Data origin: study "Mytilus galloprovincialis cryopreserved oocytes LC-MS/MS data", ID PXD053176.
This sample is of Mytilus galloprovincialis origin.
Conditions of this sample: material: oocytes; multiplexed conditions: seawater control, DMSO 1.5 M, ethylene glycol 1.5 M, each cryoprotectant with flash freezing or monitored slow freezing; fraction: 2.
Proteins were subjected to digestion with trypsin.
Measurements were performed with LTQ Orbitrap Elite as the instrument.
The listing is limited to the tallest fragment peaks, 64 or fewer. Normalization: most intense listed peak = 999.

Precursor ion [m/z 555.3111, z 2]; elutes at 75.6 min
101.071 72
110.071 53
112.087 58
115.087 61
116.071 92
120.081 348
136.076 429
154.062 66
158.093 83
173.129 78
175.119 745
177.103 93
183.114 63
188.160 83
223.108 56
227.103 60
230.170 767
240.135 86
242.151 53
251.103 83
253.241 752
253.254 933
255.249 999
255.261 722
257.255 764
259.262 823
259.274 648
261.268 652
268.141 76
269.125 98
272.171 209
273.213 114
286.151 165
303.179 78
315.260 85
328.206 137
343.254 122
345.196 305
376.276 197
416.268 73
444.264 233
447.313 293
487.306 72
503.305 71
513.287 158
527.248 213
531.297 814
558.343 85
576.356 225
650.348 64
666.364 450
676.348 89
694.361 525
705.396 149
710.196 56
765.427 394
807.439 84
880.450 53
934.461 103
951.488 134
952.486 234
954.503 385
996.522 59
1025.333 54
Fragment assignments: 175.119: y1, 303.179: y2, 416.268: y3, 666.364: y5, 765.427: y6, 345.196: b1, 444.264: b2, 531.297: b3, 694.361: b4, 807.439: b5, 158.093: y1-NH3, 286.151: y2-NH3, 513.287: b3-H2O, 676.348: b4-H2O, 503.305: a3, 101.071: immonium Q, 112.087: immonium R-NH3, 136.076: immonium Y, 230.170: whole tag
Best hit: (+229.16)-DVSYIQR
Est. probability: 99%
Monoisotopic mass: 1108.6080 Da | Mass error: -0.3 ppm | Explained intensity: 34% | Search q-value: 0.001 | Species: Mytilus galloprovincialis | Measured neutral mass: 1108.608 Da